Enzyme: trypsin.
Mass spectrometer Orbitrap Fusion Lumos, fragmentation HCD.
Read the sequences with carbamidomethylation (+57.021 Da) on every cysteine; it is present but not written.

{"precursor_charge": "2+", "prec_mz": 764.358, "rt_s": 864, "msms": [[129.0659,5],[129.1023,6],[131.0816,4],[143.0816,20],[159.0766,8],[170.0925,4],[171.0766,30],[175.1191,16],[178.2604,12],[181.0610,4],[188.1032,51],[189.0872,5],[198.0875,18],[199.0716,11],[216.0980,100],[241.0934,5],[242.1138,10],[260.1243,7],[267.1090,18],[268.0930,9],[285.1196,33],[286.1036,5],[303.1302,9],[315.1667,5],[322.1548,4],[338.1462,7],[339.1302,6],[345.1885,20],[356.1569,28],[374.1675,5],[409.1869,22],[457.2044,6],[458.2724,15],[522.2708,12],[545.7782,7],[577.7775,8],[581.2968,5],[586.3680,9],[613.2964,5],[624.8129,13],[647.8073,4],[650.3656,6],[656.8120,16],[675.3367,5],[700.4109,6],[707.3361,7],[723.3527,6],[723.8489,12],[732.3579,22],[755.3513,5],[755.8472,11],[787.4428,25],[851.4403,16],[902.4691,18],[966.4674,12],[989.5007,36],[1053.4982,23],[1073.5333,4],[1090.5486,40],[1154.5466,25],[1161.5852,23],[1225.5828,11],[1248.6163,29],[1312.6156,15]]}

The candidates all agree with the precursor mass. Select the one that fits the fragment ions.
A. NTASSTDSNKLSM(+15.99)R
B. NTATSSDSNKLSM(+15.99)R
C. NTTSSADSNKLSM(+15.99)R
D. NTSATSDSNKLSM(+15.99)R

Which one? D, NTSATSDSNKLSM(+15.99)R.

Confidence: 0.99
Peak labels:
mz,ion
175.1191,y1
322.1548,y2
409.1869,y3
522.2708,y4
650.3656,y5
851.4403,y7
966.4674,y8
1053.4982,y9
1154.5466,y10
577.7775,y10++
1225.5828,y11
613.2964,y11++
1312.6156,y12
656.8120,y12++
707.3361,y13++
216.0980,b2
303.1302,b3
374.1675,b4
345.1885,y3-CH4SO
458.2724,y4-CH4SO
586.3680,y5-CH4SO
700.4109,y6-CH4SO
787.4428,y7-CH4SO
902.4691,y8-CH4SO
989.5007,y9-CH4SO
1090.5486,y10-CH4SO
545.7782,y10-CH4SO++
1161.5852,y11-CH4SO
581.2968,y11-CH4SO++
1248.6163,y12-CH4SO
624.8129,y12-CH4SO++
647.8073,y12-H2O++
675.3367,y13-CH4SO++
198.0875,b2-H2O
199.0716,b2-NH3
285.1196,b3-H2O
286.1036,b3-NH3
356.1569,b4-H2O
457.2044,b5-H2O
188.1032,a2
732.3579,parent-CH4SO++
755.3513,parent-H2O++
755.8472,parent-NH3++
131.0816,int(SA-CO)
159.0766,int(SA)
171.0766,int(TS-H2O)
189.0872,int(TS)
242.1138,int(TSA-H2O)
260.1243,int(TSA)